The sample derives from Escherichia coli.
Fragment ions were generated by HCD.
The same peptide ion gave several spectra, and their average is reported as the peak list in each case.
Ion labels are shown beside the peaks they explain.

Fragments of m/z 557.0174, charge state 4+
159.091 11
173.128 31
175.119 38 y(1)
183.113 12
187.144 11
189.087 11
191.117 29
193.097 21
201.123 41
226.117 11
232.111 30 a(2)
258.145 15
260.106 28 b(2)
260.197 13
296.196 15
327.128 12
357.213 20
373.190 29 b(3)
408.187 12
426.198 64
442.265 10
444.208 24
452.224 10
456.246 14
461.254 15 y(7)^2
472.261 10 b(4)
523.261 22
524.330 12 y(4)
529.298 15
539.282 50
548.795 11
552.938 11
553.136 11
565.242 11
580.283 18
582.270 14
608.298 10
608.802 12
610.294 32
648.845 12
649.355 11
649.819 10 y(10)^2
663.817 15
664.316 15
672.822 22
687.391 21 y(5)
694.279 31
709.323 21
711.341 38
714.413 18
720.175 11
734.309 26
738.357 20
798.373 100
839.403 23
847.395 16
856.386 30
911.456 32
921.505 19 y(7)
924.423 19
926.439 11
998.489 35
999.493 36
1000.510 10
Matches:
1. C[+57.0215]VIVPN[+0.9840]DQM[+15.9949]ETPHYHVLR: 98%
Modifications: carbamidomethylation on C1, deamidation on N6 and oxidation on M9; Chemical formula: C96H149N27O30S2; Monoisotopic mass: 2224.0405 Da; Backbone bonds with an ion: 8 of 17; Source protein: Ribonuclease E (rne, P21513)